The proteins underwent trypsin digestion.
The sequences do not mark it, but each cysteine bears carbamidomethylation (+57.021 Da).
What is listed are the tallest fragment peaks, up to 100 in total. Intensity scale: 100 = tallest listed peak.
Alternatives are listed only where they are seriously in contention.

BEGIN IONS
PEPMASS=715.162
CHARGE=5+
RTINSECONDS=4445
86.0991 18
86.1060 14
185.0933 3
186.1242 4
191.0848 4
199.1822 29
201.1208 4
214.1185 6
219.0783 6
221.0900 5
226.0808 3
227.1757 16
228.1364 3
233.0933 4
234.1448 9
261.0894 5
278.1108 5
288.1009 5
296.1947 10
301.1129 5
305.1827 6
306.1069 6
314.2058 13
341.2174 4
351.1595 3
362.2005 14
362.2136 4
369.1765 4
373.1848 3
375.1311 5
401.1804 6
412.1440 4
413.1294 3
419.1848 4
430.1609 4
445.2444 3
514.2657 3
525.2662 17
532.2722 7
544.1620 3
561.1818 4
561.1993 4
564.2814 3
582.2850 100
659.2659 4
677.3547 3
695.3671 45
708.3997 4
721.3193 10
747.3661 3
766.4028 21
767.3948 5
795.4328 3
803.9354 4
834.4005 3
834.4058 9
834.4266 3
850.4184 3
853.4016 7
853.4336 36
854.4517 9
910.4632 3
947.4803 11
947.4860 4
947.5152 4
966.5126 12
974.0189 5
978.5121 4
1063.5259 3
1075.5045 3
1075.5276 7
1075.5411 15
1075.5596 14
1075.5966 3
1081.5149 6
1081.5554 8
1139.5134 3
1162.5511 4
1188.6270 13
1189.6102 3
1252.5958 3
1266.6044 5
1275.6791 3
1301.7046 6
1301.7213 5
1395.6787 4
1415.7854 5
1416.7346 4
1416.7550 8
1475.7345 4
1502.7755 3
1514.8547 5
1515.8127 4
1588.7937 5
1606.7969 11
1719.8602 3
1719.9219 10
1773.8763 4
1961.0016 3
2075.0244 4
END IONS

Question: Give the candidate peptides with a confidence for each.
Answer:
- IISMSPPSSGGTHLIQILNVMENADLSALGYGASK: firm, 99%

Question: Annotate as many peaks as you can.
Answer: [(234.1448, "y(2) +SK"), (305.1827, "y(3) +A"), (362.2005, "y(4) +G"), (525.2662, "y(5) +Y"), (582.2850, "y(6) +G"), (695.3671, "y(7) +L"), (766.4028, "y(8) +A"), (853.4336, "y(9) +S"), (966.5126, "y(10) +L"), (1081.5554, "y(11) +D"), (1266.6044, "y(13) +NA"), (1395.6787, "y(14) +E"), (227.1757, "b(2) +II"), (314.2058, "b(3) +S"), (445.2444, "b(4) +M"), (532.2722, "b(5) +S"), (1252.5958, "b(13)"), (1606.7969, "b(16) +LIQ"), (1719.9219, "b(17) +I"), (974.0189, "b(19)++ +LN"), (564.2814, "y(6)-H2O"), (677.3547, "y(7)-H2O"), (1063.5259, "y(11)-H2O"), (296.1947, "b(3)-H2O"), (514.2657, "b(5)-H2O"), (1588.7937, "b(16)-H2O"), (199.1822, "a(2)"), (186.1242, "internal NV-CO"), (191.0848, "internal SM-CO"), (201.1208, "internal IS"), (214.1185, "internal NV"), (219.0783, "internal SM"), (221.0900, "internal GY"), (233.0933, "internal ME-CO"), (261.0894, "internal ME"), (278.1108, "internal GYG"), (301.1129, "internal NAD"), (341.2174, "internal ILN"), (369.1765, "internal SPPS"), (375.1311, "internal MEN"), (86.0991, "imm. L/I")]

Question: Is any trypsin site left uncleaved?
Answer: It has none.

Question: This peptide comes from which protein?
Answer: Glutathione hydrolase proenzyme (B0X56_08960, A0ABD6QUN9, Helicobacter pylori), residues 276 to 310; number of other genes with the same peptide: 12.

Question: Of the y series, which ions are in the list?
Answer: y2, y3, y4, y5, y6, y7, y8, y9, y10, y11, y13 and y14.